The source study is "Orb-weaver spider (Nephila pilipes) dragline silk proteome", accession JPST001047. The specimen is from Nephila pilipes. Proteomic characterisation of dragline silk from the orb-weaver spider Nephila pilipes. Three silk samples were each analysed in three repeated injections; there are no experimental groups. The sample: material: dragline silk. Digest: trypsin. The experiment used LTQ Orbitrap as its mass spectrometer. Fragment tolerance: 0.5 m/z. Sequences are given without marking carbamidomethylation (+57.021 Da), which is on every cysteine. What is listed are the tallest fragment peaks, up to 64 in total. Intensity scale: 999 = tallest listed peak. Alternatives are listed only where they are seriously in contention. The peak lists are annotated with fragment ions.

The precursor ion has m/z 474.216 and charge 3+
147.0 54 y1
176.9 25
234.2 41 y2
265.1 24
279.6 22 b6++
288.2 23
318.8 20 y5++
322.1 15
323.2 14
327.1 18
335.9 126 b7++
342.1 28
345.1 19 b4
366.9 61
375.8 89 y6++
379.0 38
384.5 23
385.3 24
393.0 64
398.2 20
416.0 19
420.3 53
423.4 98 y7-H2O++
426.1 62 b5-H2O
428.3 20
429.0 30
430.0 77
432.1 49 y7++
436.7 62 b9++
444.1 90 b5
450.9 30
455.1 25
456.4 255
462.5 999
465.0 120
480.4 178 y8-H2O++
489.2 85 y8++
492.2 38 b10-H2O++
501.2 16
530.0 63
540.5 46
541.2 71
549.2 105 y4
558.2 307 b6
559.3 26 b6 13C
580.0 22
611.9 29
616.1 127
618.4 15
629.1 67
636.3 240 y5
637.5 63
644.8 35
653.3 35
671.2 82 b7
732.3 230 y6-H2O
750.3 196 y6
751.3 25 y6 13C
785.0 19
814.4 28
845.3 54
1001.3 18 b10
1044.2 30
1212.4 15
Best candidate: N(deam)GN(deam)GVNLNSEWSK (prob. 98%)
Mods: deamidation on N1 and deamidation on N3
Elemental formula: C59H89N17O24
Share of listed intensity explained: 45%
Backbone bonds with an ion: 9 of 12
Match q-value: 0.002
Protein: Uncharacterized protein (NPIL_72661, A0A8X6MMH5)
Species: Nephila pilipes